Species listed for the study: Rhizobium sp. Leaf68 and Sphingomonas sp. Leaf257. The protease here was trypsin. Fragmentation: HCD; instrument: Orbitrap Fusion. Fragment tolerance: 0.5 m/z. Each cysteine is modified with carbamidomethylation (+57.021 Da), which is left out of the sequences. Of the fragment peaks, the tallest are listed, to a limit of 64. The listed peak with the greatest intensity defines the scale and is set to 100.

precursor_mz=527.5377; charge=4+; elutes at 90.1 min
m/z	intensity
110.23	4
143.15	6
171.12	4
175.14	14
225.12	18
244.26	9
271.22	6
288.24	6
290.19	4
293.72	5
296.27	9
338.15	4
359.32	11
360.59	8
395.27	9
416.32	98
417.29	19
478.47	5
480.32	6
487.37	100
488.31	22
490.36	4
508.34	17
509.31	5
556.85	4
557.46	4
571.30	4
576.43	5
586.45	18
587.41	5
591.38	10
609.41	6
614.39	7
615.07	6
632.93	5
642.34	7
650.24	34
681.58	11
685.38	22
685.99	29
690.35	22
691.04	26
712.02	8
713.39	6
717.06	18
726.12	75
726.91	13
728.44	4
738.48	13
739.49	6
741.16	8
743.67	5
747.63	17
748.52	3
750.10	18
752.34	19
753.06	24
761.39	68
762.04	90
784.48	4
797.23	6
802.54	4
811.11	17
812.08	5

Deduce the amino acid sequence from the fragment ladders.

Precursor m/z 527.5377 at 4+ works out to 2106.122 Da neutral mass.

y ions, from the C-terminus, starting at water plus a proton (19.018):
y1 175.14: +156.12 = R
y2 288.24: +113.10 = L/I
y3 359.32: +71.08 = A
y4 416.32: +57.00 = G
y5 487.37: +71.05 = A
y6 586.45: +99.08 = V
y8 728.44: +141.99 = a gap consistent with A + A
Step from the final y ion to the whole peptide (MH+): 1378.69 = a gap of unknown composition

Take a proton (1.007) as the start and read the b series from the N-terminus:
b2 225.12: +224.11 = a mass that would fit H + S
b3 338.15: +113.03 = L/I
b4 395.27: +57.12 = G
b5 508.34: +113.07 = L/I
b6 609.41: +101.07 = T
b7 738.48: +129.07 = E

Given the precursor mass, the b ion at 738.48 and the y ion at 728.44 break bonds that are 641.22 apart: a gap of unknown composition

Combined: {224.11}LGLTE{641.22}{141.99}VAGALR. These steps give only the mass of each gap. Each L may be isoleucine.

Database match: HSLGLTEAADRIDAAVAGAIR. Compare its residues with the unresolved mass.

HS weighs 224.091, for the gap of 224.11.
AADRID weighs 641.313, for the gap of 641.22.
AA weighs 142.074, for the gap of 141.99.
Calculated mass 2106.118 Da; observed 2106.122 Da.

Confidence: 99%
Ions assigned: {"487.37": "y5", "416.32": "y4", "726.12": "b14^2", "761.39": "b15^2", "650.24": "y13^2", "690.35": "b13^2", "488.31": "y5 isotope", "685.38": "y14^2", "417.29": "y4 isotope", "750.10": "y15^2", "717.06": "b14-H2O^2", "586.45": "y6", "225.12": "b2", "508.34": "b5", "811.11": "b16^2", "175.14": "y1", "738.48": "b7", "359.32": "y3", "681.58": "b13-H2O^2", "591.38": "b6-H2O", "395.27": "b4", "244.26": "y5^2", "741.16": "y15-H2O^2", "614.39": "y12^2", "739.49": "b7 isotope", "480.32": "a5", "271.22": "y2-NH3", "609.41": "b6", "288.24": "y2", "576.43": "b11^2", "632.93": "b12^2", "509.31": "b5 isotope", "587.41": "y6 isotope", "293.72": "y6^2", "728.44": "y8", "556.85": "y11^2", "338.15": "b3", "490.36": "b5-H2O"}